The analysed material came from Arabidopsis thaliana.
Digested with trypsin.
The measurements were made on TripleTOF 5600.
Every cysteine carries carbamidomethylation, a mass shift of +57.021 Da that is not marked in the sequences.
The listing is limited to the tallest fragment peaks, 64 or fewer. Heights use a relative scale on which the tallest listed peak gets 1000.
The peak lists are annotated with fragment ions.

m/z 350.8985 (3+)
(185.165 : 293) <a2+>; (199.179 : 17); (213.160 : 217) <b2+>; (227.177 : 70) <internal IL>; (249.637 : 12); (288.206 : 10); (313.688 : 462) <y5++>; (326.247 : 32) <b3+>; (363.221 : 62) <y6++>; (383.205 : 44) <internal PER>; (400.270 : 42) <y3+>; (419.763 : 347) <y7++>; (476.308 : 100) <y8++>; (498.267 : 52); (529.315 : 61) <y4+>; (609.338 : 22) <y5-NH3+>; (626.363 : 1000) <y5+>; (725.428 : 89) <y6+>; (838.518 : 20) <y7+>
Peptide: VILVPERPK
How sure: 0.99
PTMs: none; Formula: C49H87N13O12; Mass error: +13.3 ppm; Share of listed intensity explained: 97%; Backbone bonds with an ion: 6 of 8; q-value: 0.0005; Neutral mass: 1049.674 Da